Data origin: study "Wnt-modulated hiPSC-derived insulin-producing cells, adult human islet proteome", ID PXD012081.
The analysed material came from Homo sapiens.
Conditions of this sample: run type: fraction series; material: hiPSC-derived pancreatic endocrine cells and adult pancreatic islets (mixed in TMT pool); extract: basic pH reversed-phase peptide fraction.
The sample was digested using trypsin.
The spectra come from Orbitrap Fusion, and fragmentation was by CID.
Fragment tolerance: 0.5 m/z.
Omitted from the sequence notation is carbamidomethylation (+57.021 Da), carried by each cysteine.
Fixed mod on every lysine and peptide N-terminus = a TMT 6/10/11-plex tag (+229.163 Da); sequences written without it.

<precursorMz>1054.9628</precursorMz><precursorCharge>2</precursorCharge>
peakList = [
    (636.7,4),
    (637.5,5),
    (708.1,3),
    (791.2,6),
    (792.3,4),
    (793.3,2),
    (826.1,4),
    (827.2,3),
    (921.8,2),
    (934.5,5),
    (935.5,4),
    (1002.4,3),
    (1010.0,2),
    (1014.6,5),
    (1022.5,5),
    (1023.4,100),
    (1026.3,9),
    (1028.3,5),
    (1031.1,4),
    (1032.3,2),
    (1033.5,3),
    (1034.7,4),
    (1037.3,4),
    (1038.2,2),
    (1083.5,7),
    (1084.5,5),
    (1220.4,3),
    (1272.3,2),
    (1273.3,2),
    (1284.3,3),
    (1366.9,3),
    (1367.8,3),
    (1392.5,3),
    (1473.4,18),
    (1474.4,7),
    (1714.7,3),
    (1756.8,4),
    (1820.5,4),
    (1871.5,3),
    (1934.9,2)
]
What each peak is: y6+ at 826.1, y8+ +SD at 1028.3, b6+ at 934.5, b14+ at 1934.9, b6+ isotope at 935.5
Candidate sequences:
  GLCNFLM[+15.9949]SDEEYDDR (90%)
Formula: C85[13C]4H134N21[15N]O33S2
Monoisotopic mass: 2107.9030 Da
Precursor error: +3.8 ppm
Explained intensity: 8%
Backbone bonds with an ion: 4 of 14
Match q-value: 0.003
Order taken from the database: G1-L6, S8-D9, E10-D14